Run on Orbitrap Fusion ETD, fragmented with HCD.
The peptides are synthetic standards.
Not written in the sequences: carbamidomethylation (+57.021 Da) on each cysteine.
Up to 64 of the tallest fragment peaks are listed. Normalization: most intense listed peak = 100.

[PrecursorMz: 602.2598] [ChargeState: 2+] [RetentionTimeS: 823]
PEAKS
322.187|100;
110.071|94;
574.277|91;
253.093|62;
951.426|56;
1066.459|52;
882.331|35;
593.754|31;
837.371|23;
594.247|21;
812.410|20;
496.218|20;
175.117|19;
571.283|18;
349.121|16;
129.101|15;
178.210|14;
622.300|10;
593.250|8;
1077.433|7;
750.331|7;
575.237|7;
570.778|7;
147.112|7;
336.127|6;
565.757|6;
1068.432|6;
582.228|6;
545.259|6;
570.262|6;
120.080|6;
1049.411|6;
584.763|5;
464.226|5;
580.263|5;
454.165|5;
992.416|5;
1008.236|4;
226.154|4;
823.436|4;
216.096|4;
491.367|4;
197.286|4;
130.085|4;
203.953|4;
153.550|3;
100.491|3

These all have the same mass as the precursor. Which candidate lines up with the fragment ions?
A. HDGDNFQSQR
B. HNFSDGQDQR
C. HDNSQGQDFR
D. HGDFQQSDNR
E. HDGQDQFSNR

C fits best. Count of matched b and y ions: 4 for A, 2 for B, 11 for C, 2 for D and 4 for E.

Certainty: 0.99
Assignments:
immonium H 110.07
immonium F 120.08
y1 175.12
int. SQ 216.10
b2 253.09
y2 322.19
b3-H2O 349.12
b4 454.17
b5 582.23
parent-H2O++ 593.25
parent-NH3++ 593.75
parent-NH3++ isotope 594.25
y5 622.30
y6 750.33
y7 837.37
b8 882.33
y8 951.43
y9-NH3 1049.41
y9 1066.46